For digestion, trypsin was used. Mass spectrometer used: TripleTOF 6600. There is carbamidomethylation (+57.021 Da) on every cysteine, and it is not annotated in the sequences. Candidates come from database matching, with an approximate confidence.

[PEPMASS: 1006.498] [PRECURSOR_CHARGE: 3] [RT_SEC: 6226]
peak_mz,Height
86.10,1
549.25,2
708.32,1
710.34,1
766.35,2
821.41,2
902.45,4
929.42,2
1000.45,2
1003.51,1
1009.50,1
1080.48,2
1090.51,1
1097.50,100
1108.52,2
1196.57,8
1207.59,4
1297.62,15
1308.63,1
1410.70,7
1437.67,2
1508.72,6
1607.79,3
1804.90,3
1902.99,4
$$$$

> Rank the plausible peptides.
KTAEDYLGETVTEAVITVPAYFNDSQR
Chance of being right: 0.99

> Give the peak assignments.
86.10 [L/I immonium], 549.25 [y9²⁺], 708.32 [b6], 710.34 [b13-H2O²⁺], 766.35 [y6], 821.41 [b7], 902.45 [b17-H2O²⁺], 929.42 [y7], 1000.45 [y8], 1080.48 [y9-NH3], 1090.51 [b10-H2O], 1097.50 [y9], 1108.52 [b10], 1196.57 [y10], 1207.59 [b11], 1297.62 [y11], 1308.63 [b12], 1410.70 [y12], 1437.67 [b13], 1508.72 [b14], 1607.79 [b15], 1804.90 [b17-NH3], 1902.99 [b18-H2O]

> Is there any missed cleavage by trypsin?
1 missed: after K1.

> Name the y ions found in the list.
y6, y7, y8, y9, y10, y11 and y12.

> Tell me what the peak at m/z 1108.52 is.
You are looking at b10 at m/z 1108.52, which corresponds to the first 10 residues (KTAEDYLGET), charge 1+.